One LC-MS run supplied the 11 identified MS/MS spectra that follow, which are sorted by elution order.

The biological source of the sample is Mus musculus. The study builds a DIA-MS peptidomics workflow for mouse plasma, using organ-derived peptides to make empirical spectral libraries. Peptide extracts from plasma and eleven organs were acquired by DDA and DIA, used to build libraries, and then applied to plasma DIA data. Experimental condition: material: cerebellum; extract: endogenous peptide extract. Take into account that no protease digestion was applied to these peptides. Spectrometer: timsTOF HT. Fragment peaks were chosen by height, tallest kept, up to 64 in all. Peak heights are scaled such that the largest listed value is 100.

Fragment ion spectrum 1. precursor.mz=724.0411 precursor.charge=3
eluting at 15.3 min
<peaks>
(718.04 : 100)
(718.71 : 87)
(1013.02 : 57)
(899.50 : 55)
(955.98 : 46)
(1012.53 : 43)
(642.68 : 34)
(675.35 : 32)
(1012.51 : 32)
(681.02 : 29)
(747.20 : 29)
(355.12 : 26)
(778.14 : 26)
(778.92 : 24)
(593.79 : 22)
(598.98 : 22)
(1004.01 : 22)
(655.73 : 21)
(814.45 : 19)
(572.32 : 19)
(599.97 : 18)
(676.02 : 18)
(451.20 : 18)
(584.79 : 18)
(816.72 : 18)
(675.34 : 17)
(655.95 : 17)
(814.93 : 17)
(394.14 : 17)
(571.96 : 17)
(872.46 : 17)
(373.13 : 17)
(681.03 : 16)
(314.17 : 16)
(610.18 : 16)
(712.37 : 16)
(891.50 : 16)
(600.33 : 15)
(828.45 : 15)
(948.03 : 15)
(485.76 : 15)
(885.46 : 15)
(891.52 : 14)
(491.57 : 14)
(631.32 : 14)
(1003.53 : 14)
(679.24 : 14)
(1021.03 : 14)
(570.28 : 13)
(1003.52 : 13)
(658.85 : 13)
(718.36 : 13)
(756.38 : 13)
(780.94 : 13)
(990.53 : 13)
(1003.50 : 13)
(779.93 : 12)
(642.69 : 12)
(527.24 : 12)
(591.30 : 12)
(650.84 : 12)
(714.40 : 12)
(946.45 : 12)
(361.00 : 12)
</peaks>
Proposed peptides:
1) EDQGLAEKDKALEQRGAALQ	fairly high
Chemical formula: C90H152N28O34
Intensity explained: 39%
Taxon: Mus musculus
Assignments:
- y_3-NH3, 314.17
- b_3-H2O, 355.12
- b_3, 373.13
- y_18 3+, 642.68
- y_19 3+, 681.02
- y_13 2+, 714.40
- precursor-H2O 3+, 718.04
- precursor-NH3 3+, 718.36
- y_14 2+, 778.92
- y_15 2+, 814.45
- y_8, 872.46
- y_17 2+, 899.50
- b_18 2+, 955.98
- b_19-H2O 2+, 1003.52
- b_19-NH3 2+, 1004.01
- b_19 2+, 1012.51
- b_19 2+ isotope, 1013.02
- y_19 2+, 1021.03

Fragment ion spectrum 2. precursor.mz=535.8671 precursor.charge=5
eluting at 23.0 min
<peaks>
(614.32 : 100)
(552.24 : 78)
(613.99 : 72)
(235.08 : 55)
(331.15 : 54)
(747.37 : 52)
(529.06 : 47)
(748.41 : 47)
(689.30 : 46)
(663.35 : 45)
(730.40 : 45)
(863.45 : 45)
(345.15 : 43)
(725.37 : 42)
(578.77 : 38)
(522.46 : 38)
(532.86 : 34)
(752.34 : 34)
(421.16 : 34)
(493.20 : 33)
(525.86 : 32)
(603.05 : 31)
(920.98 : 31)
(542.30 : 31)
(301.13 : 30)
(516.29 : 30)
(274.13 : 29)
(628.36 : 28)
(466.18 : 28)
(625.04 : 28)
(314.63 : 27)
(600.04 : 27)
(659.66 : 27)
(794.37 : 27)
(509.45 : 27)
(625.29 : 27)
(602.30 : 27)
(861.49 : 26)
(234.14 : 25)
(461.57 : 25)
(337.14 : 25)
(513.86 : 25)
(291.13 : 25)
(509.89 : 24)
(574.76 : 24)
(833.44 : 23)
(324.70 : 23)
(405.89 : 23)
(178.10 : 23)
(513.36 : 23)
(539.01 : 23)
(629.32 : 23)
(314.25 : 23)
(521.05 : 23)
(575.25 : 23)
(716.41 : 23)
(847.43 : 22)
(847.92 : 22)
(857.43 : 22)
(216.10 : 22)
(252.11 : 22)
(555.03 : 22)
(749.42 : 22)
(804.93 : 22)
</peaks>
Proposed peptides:
1) NHWNHFGSGYRGSSLNIMRNLSK	fairly high
Chemical formula: C116H175N39O33S
Intensity explained: 29%
Taxon: Mus musculus
Assignments:
- y_2, 234.14
- b_2-NH3, 235.08
- b_2, 252.11
- b_5 2+, 345.15
- b_3-NH3, 421.16
- b_4, 552.24
- internal-HWNH, 575.25
- y_17 3+, 613.99
- y_17 3+ isotope, 614.32
- b_5, 689.30
- y_6-H2O, 730.40
- y_6, 748.41
- y_7, 861.49

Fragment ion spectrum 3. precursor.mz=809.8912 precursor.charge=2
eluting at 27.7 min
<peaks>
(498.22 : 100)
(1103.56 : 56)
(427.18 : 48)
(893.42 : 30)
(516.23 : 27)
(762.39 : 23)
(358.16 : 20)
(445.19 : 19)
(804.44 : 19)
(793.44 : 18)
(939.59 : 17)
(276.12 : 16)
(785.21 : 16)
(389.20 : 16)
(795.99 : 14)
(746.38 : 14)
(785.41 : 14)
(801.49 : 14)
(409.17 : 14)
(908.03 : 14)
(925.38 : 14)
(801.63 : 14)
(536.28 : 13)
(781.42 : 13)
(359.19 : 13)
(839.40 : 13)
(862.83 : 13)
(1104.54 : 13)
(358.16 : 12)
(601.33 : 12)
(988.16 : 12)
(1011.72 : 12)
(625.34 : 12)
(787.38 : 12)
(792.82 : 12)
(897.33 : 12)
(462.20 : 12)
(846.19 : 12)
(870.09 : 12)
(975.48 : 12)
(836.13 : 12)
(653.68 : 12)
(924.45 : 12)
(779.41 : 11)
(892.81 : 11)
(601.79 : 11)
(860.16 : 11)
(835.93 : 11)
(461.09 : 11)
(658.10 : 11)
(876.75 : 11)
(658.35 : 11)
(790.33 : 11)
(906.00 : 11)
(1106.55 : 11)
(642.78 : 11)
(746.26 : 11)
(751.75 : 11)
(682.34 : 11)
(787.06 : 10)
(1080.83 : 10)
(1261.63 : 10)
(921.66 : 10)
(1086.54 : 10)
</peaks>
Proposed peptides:
1) EVESAPLMMKNIQE	high
Chemical formula: C68H115N17O24S2
Intensity explained: 38%
Taxon: Mus musculus
Assignments:
- y_2, 276.12
- b_3, 358.16
- y_3, 389.20
- b_4-H2O, 427.18
- b_4, 445.19
- b_5-H2O, 498.22
- b_5, 516.23
- y_6, 762.39
- b_8-H2O, 839.40
- y_7, 893.42
- y_9-NH3, 1086.54
- y_9, 1103.56
- y_11, 1261.63

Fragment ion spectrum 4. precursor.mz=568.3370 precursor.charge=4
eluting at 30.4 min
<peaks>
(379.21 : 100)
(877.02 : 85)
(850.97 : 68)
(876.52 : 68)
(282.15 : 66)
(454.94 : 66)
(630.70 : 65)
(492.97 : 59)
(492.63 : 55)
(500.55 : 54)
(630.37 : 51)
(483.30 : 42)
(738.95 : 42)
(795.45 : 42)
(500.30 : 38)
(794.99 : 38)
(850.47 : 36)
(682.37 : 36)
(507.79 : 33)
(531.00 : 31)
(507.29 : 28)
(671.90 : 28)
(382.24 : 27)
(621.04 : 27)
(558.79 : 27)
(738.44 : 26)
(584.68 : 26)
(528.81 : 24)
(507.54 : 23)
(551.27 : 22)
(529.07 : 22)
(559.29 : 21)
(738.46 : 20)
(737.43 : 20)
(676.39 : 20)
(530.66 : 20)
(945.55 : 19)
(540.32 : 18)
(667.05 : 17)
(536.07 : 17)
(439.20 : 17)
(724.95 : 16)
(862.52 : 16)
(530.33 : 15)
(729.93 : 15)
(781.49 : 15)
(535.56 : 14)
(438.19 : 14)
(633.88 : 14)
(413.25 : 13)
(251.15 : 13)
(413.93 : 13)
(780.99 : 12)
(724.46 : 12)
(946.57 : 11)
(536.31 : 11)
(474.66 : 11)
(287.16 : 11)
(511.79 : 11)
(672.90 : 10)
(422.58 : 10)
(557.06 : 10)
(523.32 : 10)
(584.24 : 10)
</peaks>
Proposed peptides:
1) [Acetyl]-AEARKRRELLPLIYHHLL	fairly high
Chemical formula: C104H172N32O25
Intensity explained: 44%
Taxon: Mus musculus
Assignments:
- y_3, 382.24
- b_10 3+, 422.58
- internal-YHH, 438.19
- b_11 3+, 454.94
- b_12 3+, 492.63
- b_12 3+ isotope, 492.97
- b_13 3+, 530.33
- b_13 3+ isotope, 530.66
- b_13 3+ 2nd isotope, 531.00
- internal-IYHH, 551.27
- b_14 3+, 584.68
- b_15 3+, 630.37
- b_15 3+ isotope, 630.70
- y_11-H2O 2+, 671.90
- b_11-H2O 2+, 672.90
- y_5, 682.37
- b_12-NH3 2+, 729.93
- b_12 2+, 738.44
- b_13 2+, 794.99
- y_6, 795.45
- b_14 2+, 876.52
- b_14 2+ isotope, 877.02

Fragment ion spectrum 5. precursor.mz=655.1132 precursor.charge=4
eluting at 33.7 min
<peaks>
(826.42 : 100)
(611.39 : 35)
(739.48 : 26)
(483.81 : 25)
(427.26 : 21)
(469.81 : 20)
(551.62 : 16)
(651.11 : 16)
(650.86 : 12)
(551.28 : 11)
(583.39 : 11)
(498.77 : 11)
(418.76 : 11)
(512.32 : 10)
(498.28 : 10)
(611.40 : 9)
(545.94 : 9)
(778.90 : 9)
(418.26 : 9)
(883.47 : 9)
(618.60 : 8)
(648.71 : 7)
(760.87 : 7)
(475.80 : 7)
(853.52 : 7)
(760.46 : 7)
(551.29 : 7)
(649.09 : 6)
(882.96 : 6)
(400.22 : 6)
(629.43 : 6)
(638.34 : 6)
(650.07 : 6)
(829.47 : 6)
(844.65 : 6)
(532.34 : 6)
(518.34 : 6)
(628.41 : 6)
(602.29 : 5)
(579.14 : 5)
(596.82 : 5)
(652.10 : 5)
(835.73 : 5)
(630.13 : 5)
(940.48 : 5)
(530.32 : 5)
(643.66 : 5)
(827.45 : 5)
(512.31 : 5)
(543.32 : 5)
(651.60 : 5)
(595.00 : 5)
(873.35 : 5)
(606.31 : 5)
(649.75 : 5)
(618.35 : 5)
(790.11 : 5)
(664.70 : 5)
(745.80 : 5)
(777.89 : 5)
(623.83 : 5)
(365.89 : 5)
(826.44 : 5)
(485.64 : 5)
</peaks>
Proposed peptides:
1) [Acetyl]-SRLIVKNLPNGMKEERFRQLF	fairly high
Chemical formula: C117H193N35O31S
Intensity explained: 55%
Taxon: Mus musculus
Assignments:
- b_7-H2O 2+, 418.26
- b_7 2+, 427.26
- b_8 2+, 483.81
- y_7 2+, 498.28
- y_7 2+ isotope, 498.77
- b_4, 512.32
- b_9 2+, 532.34
- y_13 3+, 551.28
- y_13 3+ isotope, 551.62
- a_5, 583.39
- b_5, 611.39
- precursor-NH3 4+, 650.86
- precursor-NH3 4+ isotope, 651.11
- b_6, 739.48
- y_12 2+, 777.89
- y_13 2+, 826.42
- b_7, 853.52
- y_14 2+, 882.96
- y_14 2+ isotope, 883.47

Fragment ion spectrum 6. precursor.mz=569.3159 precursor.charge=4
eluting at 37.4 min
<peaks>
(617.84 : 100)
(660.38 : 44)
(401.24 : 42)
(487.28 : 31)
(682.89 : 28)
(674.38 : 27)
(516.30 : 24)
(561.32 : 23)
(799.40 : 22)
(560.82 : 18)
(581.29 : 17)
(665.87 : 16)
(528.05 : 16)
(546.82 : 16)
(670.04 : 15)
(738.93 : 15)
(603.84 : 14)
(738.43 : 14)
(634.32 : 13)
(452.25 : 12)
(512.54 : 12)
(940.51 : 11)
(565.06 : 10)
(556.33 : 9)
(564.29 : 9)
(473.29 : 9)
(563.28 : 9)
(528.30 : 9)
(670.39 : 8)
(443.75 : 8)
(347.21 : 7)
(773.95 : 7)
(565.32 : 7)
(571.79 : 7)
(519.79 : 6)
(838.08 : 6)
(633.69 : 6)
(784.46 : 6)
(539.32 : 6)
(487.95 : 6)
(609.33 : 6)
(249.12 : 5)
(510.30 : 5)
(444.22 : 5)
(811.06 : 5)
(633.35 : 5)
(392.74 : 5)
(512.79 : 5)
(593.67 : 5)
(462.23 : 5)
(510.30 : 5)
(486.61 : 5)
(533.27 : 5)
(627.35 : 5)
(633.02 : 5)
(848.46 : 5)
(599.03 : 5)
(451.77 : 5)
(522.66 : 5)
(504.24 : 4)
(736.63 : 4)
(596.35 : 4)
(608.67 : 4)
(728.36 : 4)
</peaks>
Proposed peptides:
1) LRRFLDTAFNLKAFEGKTF	high
Chemical formula: C107H164N28O27
Intensity explained: 59%
Taxon: Mus musculus
Assignments:
- y_2-H2O, 249.12
- internal-KAF, 347.21
- b_6 2+, 401.24
- b_7 2+, 451.77
- y_4, 452.25
- internal-FEGK, 462.23
- b_8 2+, 487.28
- b_13 3+, 516.30
- b_4-NH3, 556.33
- b_9 2+, 560.82
- b_9 2+ isotope, 561.32
- y_5-H2O, 563.28
- precursor-NH3 4+, 565.06
- b_14 3+, 565.32
- y_5, 581.29
- b_10-NH3 2+, 609.33
- b_10 2+, 617.84
- b_16 3+, 627.35
- b_11-NH3 2+, 665.87
- b_17 3+, 670.04
- b_11 2+, 674.38
- y_6, 728.36
- b_12 2+, 738.43
- b_13 2+, 773.95
- b_6-NH3, 784.46
- y_7, 799.40
- b_16 2+, 940.51

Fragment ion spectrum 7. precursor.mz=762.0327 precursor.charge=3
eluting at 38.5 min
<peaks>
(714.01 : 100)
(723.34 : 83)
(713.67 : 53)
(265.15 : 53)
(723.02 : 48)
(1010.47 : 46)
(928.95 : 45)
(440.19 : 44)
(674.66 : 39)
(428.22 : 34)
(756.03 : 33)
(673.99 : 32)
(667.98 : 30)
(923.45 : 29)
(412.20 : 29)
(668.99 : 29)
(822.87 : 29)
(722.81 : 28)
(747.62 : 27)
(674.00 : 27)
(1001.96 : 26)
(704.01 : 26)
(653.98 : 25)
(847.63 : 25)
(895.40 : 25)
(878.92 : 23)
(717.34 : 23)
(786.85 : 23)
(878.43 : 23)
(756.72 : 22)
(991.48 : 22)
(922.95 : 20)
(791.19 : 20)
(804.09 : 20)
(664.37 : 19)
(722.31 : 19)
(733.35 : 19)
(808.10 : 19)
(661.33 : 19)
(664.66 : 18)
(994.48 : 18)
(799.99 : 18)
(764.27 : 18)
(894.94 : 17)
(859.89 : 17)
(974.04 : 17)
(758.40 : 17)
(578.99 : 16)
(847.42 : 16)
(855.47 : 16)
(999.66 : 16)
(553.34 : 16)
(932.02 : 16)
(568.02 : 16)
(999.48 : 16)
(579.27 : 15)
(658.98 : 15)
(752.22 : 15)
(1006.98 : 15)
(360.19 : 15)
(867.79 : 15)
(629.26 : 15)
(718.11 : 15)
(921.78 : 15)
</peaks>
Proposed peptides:
1) SSGAHGEEGSARMWKALTYFV	fairly high
Chemical formula: C101H150N28O31S
Intensity explained: 28%
Taxon: Mus musculus
Assignments:
- y_2, 265.15
- a_5, 412.20
- y_3, 428.22
- b_5, 440.19
- b_13 2+, 629.26
- b_14 2+, 722.31
- b_14 2+ isotope, 722.81
- precursor-H2O 3+, 756.03
- b_17 2+, 878.43
- y_16 2+, 922.95
- y_16 2+ isotope, 923.45
- b_18 2+, 928.95
- y_17 2+, 991.48
- b_19-NH3 2+, 1001.96
- b_19 2+, 1010.47

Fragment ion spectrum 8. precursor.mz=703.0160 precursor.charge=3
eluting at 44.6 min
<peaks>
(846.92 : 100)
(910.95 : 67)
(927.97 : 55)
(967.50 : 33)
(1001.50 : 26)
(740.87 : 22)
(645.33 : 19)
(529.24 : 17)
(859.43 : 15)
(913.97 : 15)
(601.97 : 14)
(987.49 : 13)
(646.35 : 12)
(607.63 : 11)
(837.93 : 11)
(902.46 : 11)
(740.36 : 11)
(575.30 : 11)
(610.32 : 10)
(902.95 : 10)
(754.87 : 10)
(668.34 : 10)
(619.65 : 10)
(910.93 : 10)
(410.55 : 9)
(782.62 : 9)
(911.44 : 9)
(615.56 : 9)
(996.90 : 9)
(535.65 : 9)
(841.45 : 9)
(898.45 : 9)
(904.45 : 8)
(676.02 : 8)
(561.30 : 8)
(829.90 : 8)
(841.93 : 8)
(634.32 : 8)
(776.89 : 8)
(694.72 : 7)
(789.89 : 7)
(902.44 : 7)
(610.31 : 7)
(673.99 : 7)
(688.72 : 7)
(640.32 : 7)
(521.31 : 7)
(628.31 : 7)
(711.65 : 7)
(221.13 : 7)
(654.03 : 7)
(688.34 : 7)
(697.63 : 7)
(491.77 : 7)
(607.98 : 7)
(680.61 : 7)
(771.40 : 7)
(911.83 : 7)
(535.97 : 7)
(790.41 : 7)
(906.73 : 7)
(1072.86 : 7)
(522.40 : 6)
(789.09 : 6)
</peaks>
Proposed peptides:
1) [Acetyl]-MIQNVGNHLRRGFASMFS	fairly high
Chemical formula: C91H143N29O25S2
Intensity explained: 48%
Taxon: Mus musculus
Assignments:
- b_4, 529.24
- y_16 3+, 607.63
- b_5-H2O, 610.31
- b_5, 628.31
- y_17 3+, 645.33
- y_13 2+, 740.36
- y_14 2+, 789.89
- y_15-H2O 2+, 837.93
- y_15 2+, 846.92
- y_16-NH3 2+, 902.44
- y_16-NH3 2+ isotope, 902.95
- y_16 2+, 910.95
- b_16 2+, 927.97
- y_17 2+, 967.50
- b_17 2+, 1001.50

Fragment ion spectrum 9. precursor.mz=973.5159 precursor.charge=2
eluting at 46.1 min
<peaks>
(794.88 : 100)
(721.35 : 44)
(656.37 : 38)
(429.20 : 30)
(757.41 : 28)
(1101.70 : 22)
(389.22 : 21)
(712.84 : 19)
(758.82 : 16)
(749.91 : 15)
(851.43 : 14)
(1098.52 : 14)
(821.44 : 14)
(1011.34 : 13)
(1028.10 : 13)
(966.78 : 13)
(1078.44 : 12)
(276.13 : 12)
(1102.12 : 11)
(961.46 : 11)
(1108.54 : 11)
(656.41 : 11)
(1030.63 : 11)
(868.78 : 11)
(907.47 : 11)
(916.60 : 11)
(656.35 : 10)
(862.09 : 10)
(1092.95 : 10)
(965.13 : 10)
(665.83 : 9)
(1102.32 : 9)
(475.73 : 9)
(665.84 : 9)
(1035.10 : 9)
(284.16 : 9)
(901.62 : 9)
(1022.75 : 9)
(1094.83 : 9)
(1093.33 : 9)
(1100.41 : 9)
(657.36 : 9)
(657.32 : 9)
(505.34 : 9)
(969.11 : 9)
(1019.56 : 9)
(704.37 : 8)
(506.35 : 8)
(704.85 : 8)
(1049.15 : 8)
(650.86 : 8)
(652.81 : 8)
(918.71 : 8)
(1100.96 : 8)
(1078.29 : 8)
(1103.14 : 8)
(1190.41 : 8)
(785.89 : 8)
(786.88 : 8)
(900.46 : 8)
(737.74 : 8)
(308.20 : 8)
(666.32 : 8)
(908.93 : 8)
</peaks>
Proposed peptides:
1) [Acetyl]-SAEVKVTGQNQEQFLLL	fairly high
Chemical formula: C86H140N22O29
Intensity explained: 37%
Taxon: Mus musculus
Assignments:
- internal-QFL, 389.22
- b_4, 429.20
- y_4, 505.34
- b_6, 656.37
- b_12 2+, 657.32
- b_13-NH3 2+, 712.84
- b_13 2+, 721.35
- b_7, 757.41
- b_14-H2O 2+, 785.89
- b_14 2+, 794.88
- b_15 2+, 851.43

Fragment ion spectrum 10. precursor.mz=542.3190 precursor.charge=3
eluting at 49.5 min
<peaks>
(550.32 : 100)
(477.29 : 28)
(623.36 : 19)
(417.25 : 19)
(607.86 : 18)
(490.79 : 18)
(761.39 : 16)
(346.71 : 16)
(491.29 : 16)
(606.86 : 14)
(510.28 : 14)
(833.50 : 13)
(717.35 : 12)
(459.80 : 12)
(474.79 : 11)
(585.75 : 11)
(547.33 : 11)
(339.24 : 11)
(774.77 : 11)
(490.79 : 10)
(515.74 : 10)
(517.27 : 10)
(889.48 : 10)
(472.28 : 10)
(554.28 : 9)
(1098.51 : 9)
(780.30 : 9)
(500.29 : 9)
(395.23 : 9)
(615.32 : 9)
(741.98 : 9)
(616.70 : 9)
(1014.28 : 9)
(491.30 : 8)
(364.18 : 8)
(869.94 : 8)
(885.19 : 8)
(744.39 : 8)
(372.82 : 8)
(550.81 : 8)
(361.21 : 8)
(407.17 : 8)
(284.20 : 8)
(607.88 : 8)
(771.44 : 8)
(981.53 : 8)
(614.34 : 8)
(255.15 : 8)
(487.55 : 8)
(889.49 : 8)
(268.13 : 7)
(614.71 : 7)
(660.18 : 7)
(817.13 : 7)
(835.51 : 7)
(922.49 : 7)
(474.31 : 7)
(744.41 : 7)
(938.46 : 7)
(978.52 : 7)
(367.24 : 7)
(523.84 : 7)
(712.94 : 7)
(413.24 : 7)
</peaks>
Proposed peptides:
1) EAVILPIKFPHLFT	high
Chemical formula: C81H125N17O18
Intensity explained: 31%
Assignments:
- internal-AVI, 284.20
- internal-PIK, 339.24
- b_4-H2O, 395.23
- b_4, 413.24
- internal-KFPH, 510.28
- y_4, 517.27
- y_9 2+, 550.32
- y_10 2+, 606.86
- y_5, 614.34
- b_6, 623.36
- y_12 2+, 712.94
- y_6, 761.39
- y_7, 889.49

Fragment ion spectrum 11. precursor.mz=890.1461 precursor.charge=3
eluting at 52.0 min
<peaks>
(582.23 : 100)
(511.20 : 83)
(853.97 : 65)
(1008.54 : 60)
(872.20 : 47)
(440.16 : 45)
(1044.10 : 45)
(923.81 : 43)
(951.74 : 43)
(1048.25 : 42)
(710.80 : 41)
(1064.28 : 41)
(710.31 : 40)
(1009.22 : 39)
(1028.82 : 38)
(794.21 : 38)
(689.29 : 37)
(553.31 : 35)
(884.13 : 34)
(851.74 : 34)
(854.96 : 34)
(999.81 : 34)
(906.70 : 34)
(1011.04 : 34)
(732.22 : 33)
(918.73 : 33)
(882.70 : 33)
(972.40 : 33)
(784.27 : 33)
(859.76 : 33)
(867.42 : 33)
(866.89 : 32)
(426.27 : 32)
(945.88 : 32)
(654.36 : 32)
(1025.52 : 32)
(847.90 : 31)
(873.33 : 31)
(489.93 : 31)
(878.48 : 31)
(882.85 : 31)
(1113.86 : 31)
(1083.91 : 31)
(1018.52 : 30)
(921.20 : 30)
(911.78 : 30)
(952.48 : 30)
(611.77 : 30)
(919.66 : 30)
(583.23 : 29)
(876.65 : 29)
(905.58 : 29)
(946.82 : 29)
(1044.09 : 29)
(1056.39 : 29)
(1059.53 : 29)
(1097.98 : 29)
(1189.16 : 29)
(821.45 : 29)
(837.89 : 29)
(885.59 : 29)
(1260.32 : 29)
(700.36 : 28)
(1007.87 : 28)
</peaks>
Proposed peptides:
1) [Acetyl]-MEHAAPLAVPLGQAEVFQALQRLH	fairly high
Chemical formula: C120H190N34O33S
Intensity explained: 18%
Taxon: Mus musculus
Assignments:
- b_3, 440.16
- b_4, 511.20
- y_4, 553.31
- b_5, 582.23
- y_15 2+, 853.97
- precursor-H2O 3+, 884.13
- y_19 2+, 1044.09
- b_10, 1059.53